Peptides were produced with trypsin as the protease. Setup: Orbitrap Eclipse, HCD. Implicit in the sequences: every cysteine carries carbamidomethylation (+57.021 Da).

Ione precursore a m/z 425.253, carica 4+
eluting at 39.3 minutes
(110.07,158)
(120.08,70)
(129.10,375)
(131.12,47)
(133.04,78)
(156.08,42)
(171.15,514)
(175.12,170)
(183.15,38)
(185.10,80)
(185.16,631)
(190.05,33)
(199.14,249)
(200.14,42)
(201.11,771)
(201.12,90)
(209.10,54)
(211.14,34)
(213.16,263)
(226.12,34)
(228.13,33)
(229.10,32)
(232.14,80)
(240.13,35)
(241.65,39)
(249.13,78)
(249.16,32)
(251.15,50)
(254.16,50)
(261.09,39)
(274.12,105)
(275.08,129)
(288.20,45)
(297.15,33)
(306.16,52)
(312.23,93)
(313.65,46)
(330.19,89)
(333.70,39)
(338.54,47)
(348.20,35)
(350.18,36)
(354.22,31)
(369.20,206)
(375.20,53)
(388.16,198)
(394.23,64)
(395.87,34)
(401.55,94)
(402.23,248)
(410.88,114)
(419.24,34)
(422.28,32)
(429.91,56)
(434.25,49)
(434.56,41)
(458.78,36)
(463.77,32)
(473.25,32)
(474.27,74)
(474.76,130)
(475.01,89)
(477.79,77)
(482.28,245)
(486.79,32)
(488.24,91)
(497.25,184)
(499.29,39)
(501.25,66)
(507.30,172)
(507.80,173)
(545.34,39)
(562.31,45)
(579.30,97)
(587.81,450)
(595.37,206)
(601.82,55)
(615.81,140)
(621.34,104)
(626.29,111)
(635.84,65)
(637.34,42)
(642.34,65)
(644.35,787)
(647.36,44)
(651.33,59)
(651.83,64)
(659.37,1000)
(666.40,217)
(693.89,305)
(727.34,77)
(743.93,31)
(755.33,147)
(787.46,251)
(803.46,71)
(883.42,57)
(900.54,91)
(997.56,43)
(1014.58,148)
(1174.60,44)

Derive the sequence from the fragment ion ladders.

The precursor ion (m/z 425.253, charge 4+) has a neutral mass of 1696.983 Da.

y series read C-terminus first; origin at water plus a proton (19.018):
y1 175.12: +156.10 = R
y2 306.16: +131.04 = M
y3 434.25: +128.09 = K
y4 562.31: +128.06 = Q
y5 659.37: +97.06 = P
y6 787.46: +128.09 = K
y7 900.54: +113.08 = L/I
y8 1014.58: +114.04 = N
y9 1174.60: +160.02 = C(+57.02)
From the last y ion up to MH+: 523.39 = a gap (residues unknown)

b ladder, read from the N-terminal end, beginning with a proton (1.007):
b2 213.16: +212.15 = possibly L/I + V
b3 312.23: +99.07 = V

The complement of y 1174.60 lies 212.17 from b 312.23: possibly L/I + V

Result: [212.15]V[212.17]CNLKPQKMR, incomplete where a mass is shown. Mass does not tell L from I, so L stands for either.

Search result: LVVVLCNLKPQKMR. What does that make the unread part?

The gap of 212.15 is LV, calculated 212.152.
The gap of 212.17 is VL, calculated 212.152.
Calculated mass 1696.984 Da; observed 1696.983 Da.

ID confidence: 99%
Assigned peaks:
y1: 175.12
y2: 306.16
y3: 434.25
y4: 562.31
y5: 659.37
y5 2+: 330.19
y6: 787.46
y6 2+: 394.23
y7: 900.54
y8: 1014.58
y8 2+: 507.80
y9: 1174.60
y9 2+: 587.81
y10 2+: 644.35
y10 3+: 429.91
y11 2+: 693.89
b2: 213.16
b3: 312.23
y5-NH3: 642.34
y8-NH3: 997.56
y8-NH3 2+: 499.29
y9-NH3 2+: 579.30
y10-NH3 2+: 635.84
b6-H2O: 666.40
a2: 185.16
int. VV-CO: 171.15
int. VV: 199.14
int. NL-CO: 200.14
int. PQ: 226.12
int. NL: 228.13
int. LC: 274.12
int. CN: 275.08
int. LCN: 388.16
int. LCNL: 501.25
imm(C(cam)): 133.04